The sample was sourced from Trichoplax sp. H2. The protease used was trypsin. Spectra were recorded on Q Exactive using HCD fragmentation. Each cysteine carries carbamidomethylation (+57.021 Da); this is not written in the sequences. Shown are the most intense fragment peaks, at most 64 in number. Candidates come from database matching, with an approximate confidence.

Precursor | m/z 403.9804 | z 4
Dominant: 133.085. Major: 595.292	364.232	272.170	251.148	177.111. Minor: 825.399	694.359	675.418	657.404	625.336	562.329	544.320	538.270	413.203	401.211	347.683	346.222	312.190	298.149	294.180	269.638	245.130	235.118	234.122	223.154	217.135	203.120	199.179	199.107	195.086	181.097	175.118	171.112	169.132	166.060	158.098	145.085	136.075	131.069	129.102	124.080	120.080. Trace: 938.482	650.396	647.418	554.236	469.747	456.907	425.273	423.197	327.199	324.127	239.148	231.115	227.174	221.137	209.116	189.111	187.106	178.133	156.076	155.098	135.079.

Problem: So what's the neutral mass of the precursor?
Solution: 1611.892 Da, which is the difference m/z − 1.00728 multiplied by 4.

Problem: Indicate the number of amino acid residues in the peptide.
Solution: Residues: 14.

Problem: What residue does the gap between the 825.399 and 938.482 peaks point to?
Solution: Peak-to-peak difference 113.083; matches leucine or isoleucine (L/I), residue mass 113.084.

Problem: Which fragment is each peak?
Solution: {"175.118": "y1", "272.170": "y2", "401.211": "y3", "538.270": "y4", "269.638": "y4++", "595.292": "y5", "298.149": "y5++", "694.359": "y6", "347.683": "y6++", "825.399": "y7", "413.203": "y7++", "938.482": "y8", "469.747": "y8++", "625.336": "y11++", "227.174": "b2", "364.232": "b3", "562.329": "b5", "675.418": "b6", "346.222": "b3-H2O", "544.320": "b5-H2O", "657.404": "b6-H2O", "199.179": "a2", "647.418": "a6", "171.112": "int(PT-CO)", "181.097": "int(PT-H2O)", "195.086": "int(GH)", "199.107": "int(PT)", "203.120": "int(MV-CO)", "217.135": "int(IM-CO)", "223.154": "int(IH-CO)", "231.115": "int(MV)", "235.118": "int(HP)", "245.130": "int(IM)", "251.148": "int(IH)", "294.180": "int(PTL-H2O)", "312.190": "int(PTL)", "324.127": "int(GHE)", "423.197": "int(VGHE)", "425.273": "int(PTLI)"}

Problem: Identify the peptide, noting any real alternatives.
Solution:
* LIHPTLIMVGHEPR: 0.99

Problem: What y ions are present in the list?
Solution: y1, y2, y3, y4, y5, y6, y7, y8 and y11.

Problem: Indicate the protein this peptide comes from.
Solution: 26S proteasome non-ATPase regulatory subunit 14 (TRIADDRAFT_32120, B3SA12, Trichoplax adhaerens), residues 162 to 175.

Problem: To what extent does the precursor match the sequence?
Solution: Taking 403.9803 as the calculated m/z, the error equals +0.4 ppm.

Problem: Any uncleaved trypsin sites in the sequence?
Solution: No, none.